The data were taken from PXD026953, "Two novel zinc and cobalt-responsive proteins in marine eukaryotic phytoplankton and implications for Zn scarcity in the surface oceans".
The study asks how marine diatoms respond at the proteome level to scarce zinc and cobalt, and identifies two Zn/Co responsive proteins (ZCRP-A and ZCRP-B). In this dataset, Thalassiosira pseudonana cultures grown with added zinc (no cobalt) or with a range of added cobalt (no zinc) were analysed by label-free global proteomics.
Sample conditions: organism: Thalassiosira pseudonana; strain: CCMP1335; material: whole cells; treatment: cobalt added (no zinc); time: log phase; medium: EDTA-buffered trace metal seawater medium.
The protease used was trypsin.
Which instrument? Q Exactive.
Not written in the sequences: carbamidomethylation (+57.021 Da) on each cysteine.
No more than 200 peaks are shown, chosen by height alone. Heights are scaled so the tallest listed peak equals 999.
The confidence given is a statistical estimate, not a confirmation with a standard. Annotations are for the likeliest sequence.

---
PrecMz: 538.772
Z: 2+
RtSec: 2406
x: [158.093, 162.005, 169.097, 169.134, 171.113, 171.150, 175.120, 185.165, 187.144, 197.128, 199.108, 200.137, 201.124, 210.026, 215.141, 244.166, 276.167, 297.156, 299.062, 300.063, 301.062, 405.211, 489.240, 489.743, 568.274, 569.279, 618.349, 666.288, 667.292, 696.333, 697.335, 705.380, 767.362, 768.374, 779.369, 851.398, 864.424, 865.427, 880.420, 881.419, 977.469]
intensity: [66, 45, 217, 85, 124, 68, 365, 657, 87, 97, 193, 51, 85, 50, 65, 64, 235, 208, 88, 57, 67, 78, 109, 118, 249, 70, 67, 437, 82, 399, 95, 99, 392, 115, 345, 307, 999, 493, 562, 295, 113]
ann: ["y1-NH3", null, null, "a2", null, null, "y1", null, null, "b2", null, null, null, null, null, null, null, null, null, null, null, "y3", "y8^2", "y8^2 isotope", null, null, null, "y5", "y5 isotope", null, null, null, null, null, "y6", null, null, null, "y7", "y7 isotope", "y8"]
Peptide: VPTICTTER - 0.99
PTMs: only the fixed ones
Chemical formula: C44H77N13O16S
Calculated mass: 1075.5332 Da
Share of listed intensity explained: 33%
Backbone bonds with an ion: 6 of 8
Neutral mass: 1075.529 Da
Order not shown by the fragments: C5-T6, T7-E8